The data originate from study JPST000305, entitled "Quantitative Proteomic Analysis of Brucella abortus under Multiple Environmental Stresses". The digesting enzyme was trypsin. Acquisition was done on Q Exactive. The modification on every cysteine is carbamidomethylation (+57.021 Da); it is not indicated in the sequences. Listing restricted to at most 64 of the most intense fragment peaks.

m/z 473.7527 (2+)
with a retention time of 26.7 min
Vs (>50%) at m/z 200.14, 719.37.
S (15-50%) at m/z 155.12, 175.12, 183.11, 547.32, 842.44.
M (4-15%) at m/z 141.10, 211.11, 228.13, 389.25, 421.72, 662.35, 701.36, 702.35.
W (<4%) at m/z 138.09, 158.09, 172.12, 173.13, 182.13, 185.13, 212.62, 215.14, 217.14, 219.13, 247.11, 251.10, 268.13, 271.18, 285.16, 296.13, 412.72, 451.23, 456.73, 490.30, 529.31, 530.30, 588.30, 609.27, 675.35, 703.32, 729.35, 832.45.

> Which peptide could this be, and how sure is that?
NLGDGTTLR, confident

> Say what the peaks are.
* 158.09 = y1-NH3
* 175.12 = y1
* 200.14 = a2
* 211.11 = b2-NH3
* 215.14 = internal TL
* 228.13 = b2
* 268.13 = b3-NH3
* 271.18 = y2-NH3
* 285.16 = b3
* 389.25 = y3
* 490.30 = y4
* 529.31 = y5-H2O
* 547.32 = y5
* 662.35 = y6
* 701.36 = y7-H2O
* 702.35 = y7-NH3
* 719.37 = y7
* 832.45 = y8

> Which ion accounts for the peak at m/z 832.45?
What appears at m/z 832.45 is y8, namely the last 8 residues (LGDGTTLR), charge 1+.

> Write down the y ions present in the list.
y1, y3, y4, y5, y6, y7 and y8.